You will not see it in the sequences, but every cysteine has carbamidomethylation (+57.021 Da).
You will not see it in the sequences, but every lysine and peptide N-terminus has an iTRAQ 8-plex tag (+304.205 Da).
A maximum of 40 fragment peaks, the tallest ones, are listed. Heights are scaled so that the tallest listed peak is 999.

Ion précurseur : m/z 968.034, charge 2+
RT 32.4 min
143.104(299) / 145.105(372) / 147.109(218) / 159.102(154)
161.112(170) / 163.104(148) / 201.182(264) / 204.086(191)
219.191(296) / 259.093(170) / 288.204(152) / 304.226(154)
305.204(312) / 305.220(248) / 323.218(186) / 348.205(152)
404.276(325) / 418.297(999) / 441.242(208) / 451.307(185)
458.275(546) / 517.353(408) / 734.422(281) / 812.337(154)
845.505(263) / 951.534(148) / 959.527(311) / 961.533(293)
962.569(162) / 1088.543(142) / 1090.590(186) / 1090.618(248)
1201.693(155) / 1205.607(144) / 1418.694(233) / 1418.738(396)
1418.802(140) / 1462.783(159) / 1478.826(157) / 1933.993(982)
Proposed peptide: IVNVDENIYIPVSR [very strong]
PTMs: only the fixed ones; Molecular formula: C80[13C]7H143N22[15N]O26; Monoisotopic mass: 1934.0780 Da; Matched intensity: 35%; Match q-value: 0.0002; Precursor neutral mass: 1934.053 Da; Stretches of unproven order: N3-V4, N7-I8, Y9-I10, P11-R14
Assignments: [(418.297, "b1"), (441.242, "y4-NH3"), (458.275, "y4"), (734.422, "y6"), (845.505, "b5"), (959.527, "precursor-NH3²⁺"), (961.533, "y8"), (1090.590, "y9"), (1201.693, "b8"), (1205.607, "y10"), (1418.738, "y12")]

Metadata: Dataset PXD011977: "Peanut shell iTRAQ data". In terms of species, the sample is from Arachis hypogaea. The sample: run type: fraction series; material: shell; extract: high-pH reversed-phase peptide fraction; itraq channels: mixed treatment conditions. The sample was digested using trypsin. Tandem mass spectra were obtained on TripleTOF 5600.